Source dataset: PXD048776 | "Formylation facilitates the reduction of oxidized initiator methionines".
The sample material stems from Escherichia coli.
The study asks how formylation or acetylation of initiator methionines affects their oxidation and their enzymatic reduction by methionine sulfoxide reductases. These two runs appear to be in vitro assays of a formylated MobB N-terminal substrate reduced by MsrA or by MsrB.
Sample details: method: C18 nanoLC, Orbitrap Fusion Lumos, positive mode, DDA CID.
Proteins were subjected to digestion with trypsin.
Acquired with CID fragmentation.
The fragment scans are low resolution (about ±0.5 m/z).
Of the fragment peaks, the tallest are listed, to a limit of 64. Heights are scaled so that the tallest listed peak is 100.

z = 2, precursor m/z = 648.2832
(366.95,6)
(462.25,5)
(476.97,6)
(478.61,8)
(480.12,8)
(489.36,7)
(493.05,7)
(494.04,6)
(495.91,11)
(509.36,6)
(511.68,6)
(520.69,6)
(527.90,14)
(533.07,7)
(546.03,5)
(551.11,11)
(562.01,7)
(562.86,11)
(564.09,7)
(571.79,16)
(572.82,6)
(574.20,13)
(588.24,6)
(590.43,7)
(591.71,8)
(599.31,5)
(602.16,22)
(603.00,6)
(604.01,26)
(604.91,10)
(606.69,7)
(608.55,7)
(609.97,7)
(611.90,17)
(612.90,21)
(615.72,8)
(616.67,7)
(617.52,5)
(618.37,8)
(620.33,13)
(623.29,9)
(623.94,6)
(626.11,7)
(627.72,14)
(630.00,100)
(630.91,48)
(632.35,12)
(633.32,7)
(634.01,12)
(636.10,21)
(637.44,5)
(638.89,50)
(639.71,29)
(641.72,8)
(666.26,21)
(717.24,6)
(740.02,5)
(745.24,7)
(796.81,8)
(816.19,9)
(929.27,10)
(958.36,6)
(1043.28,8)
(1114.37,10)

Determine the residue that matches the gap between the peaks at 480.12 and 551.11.
A residue mass of 71.04, that of alanine (A), matches the observed gap of 70.99.

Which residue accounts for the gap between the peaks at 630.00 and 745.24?
Measured gap 115.24 versus residue mass 115.03: a match to aspartate (D).

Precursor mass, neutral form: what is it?
Result 1294.552 Da; calc: (m/z − 1.00728) × 2.

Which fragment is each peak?
y3 (366.95) | y4 (480.12) | y5 (551.11) | a5 (602.16) | b5 (630.00) | b5 isotope (630.91) | prec-H2O^2+ (638.89) | y6 (666.26) | b6 (745.24) | b7 (816.19) | b8 (929.27) | b9 (1043.28) | b10 (1114.37)

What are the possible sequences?
GFFDYDALNAY
Reliability: very high, 98%
Close rivals: n/a

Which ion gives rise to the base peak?
Ion: b5. m/z: 630.00. Corresponds to the first 5 residues (GFFDY), charge 1+.

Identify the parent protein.
Polyphosphate kinase (ppk, P0A7B2), residues 213 to 223.

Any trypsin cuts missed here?
The peptide contains none.